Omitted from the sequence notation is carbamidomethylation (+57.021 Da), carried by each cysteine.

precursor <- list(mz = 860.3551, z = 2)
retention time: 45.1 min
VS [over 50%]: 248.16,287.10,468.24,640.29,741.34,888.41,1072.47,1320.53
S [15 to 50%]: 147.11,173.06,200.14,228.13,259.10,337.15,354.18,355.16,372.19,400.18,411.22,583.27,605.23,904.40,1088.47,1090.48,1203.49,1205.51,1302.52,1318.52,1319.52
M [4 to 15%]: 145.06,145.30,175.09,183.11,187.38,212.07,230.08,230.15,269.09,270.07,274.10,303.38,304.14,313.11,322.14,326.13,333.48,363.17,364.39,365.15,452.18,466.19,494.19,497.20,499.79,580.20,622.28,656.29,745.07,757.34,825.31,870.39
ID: GDNIDDW[Oxidation]FTGDGYTK
Reliability: fair, 75%
Lower-ranked matches: none
Measured neutral mass: 1718.696 Da
Peaks accounted for: 468.24 = y4+ | 287.10 = b3+ | 1320.53 = y11+ | 888.41 = y8+ | 640.29 = y6+ | 1072.47 = y9-H2O+ | 741.34 = y7+ | 248.16 = y2+ | 372.19 = a4+ | 200.14 = int NI-CO | 1205.51 = y10+ | 173.06 = b2+ | 1090.48 = y9+ | 583.27 = y5+ | 400.18 = b4+ | 1302.52 = y11-H2O+ | 259.10 = a3+ | 147.11 = y1+ | 228.13 = int NI | 411.22 = y3+ | 269.09 = b3-H2O+ | 230.08 = int DN | 230.15 = y2-H2O+ | 622.28 = y6-H2O+ | 580.20 = int DDW[Oxidation]F | 270.07 = b3-NH3+ | 274.10 = int TGD | 870.39 = y8-H2O+ | 497.20 = b5-H2O+ | 322.14 = int GYT | 145.06 = a2+

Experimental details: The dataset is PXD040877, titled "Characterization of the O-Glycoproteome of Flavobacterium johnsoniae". The sample derives from Flavobacterium johnsoniae UW101. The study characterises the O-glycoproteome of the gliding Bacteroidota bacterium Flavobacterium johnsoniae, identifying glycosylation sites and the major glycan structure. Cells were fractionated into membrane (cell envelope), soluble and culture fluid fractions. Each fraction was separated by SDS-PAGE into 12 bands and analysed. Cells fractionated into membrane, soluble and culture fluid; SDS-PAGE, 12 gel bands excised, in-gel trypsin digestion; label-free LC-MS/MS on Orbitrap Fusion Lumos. Experimental condition: strain: UW101; extract: SDS-PAGE gel bands, trypsin digest. enzyme=trypsin. Note that the instrument was Orbitrap Fusion Lumos.